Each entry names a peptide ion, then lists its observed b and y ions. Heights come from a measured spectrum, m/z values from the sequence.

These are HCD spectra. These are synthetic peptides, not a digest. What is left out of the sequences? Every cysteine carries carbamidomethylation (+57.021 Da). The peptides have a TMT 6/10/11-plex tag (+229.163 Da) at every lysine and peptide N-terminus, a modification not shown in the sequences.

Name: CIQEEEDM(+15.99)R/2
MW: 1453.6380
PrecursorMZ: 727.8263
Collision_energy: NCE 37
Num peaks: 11
175.1190 234 y1
322.1544 406 y2
390.2009 390 b1
437.1813 16 y3
503.2849 234 b2
631.3435 250 b3
760.3861 234 b4
889.4287 265 b5
1018.4713 187 b6
1065.4517 16 y8
1133.4982 999 b7

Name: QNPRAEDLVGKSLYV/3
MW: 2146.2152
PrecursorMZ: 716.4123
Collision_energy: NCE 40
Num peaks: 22
281.1496 90 y2
358.2288 160 b1
363.2164 80 b4²⁺
398.7350 20 b5²⁺
463.2563 120 b6²⁺
472.2717 320 b2
520.7698 999 b7²⁺
577.3118 70 b8²⁺
626.8460 60 b9²⁺
655.3568 20 b10²⁺
789.9563 40 y12²⁺
833.9857 60 b11²⁺
838.4827 80 y13²⁺
877.5017 40 b12²⁺
895.5450 190 y6
994.6135 60 y7
1040.5322 110 b7
1107.6975 120 y8
1153.6163 40 b8
1222.7245 40 y9
1252.6847 20 b9
1309.7062 40 b10

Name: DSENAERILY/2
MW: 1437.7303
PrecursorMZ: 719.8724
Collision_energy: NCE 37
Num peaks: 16
182.0812 110 y1
295.1652 110 y2
345.1971 350 b1
432.2292 120 b2
516.2514 839 b7²⁺
561.2718 370 b3
564.3504 270 y4
572.7935 220 b8²⁺
629.3354 270 b9²⁺
675.3147 569 b4
746.3518 649 b5
764.4301 60 y6
875.3944 470 b6
878.4730 280 y7
1007.5156 120 y8
1094.5476 999 y9

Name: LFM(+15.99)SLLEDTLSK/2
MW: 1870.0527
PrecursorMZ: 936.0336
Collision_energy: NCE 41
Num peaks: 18
343.2543 999 b1
376.2757 470 y1
463.3078 609 y2
490.3227 599 b2
576.3918 250 y3
637.3581 80 b3
677.4395 619 y4
724.3901 90 b4
792.4664 250 y5
837.4742 70 b5
921.5090 240 y6
950.5582 30 b6
1034.5931 200 y7
1079.6008 20 b7
1147.6771 170 y8
1194.6278 30 b8
1234.7092 130 y9
1295.6754 10 b9

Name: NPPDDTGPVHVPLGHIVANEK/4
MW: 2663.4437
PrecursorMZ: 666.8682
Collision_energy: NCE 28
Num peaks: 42
310.1843 10 y3²⁺
344.2131 90 b1
345.7028 10 y4²⁺
376.2757 140 y1
395.2370 20 y5²⁺
451.7791 20 y6²⁺
505.3183 110 y2
514.9700 40 y12³⁺
520.3085 20 y7²⁺
548.8193 10 y8²⁺
580.3437 40 y14³⁺
588.3073 999 b15³⁺
599.3508 30 y15³⁺
619.3613 360 y3
626.0020 450 b16³⁺
630.3145 320 b10²⁺
633.0334 150 y16³⁺
653.3456 70 b4
653.8876 380 y10²⁺
659.0248 320 b17³⁺
671.3757 50 y17³⁺
679.8488 320 b11²⁺
682.7039 160 b18³⁺
690.3984 569 y4
703.4219 90 y11²⁺
720.7181 40 b19³⁺
763.7324 40 b20³⁺
768.3726 150 b5
771.9514 60 y12²⁺
774.4199 40 y20³⁺
784.9172 40 b13²⁺
789.4668 410 y5
813.4279 300 b14²⁺
821.4855 10 y13²⁺
869.4202 30 b6
870.0119 10 y14²⁺
881.9573 220 b15²⁺
902.5508 50 y6
926.4417 70 b7
938.4994 20 b16²⁺
1122.5629 50 b9
1306.7681 10 y10

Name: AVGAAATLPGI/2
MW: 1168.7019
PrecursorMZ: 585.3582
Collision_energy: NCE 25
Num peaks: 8
189.1234 10 y2
286.1761 999 y3
399.2602 30 y4
528.3343 20 b4
599.3714 30 b5
670.4086 50 b6
771.4562 180 b7
884.5403 400 b8

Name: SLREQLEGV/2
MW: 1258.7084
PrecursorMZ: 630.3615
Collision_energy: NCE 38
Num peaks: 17
118.0863 150 y1
175.1077 300 y2
304.1503 50 y3
317.2022 125 b1
358.2186 275 b4²⁺
417.2344 25 y4
422.2479 325 b5²⁺
430.2863 175 b2
478.7899 175 b6²⁺
543.3113 999 b7²⁺
571.8220 375 b8²⁺
586.3874 50 b3
715.4300 150 b4
830.4366 25 y7
843.4886 50 b5
943.5208 75 y8
956.5726 50 b6

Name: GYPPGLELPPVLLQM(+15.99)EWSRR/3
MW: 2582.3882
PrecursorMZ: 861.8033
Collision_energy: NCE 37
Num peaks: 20
175.1190 310 y1
287.1917 396 b1
302.6693 103 y4²⁺
331.2201 17 y2
367.1906 52 y5²⁺
418.2521 34 y3
450.2550 999 b2
547.3077 103 b3
604.3314 52 y4
701.3820 413 b5
764.4086 155 y12²⁺
814.4661 172 b6
820.9507 52 y13²⁺
943.5087 620 b7
970.5248 17 y16²⁺
1019.0511 34 y17²⁺
1056.5928 362 b8
1067.5775 86 y18²⁺
1153.6455 52 b9
1349.7666 69 b11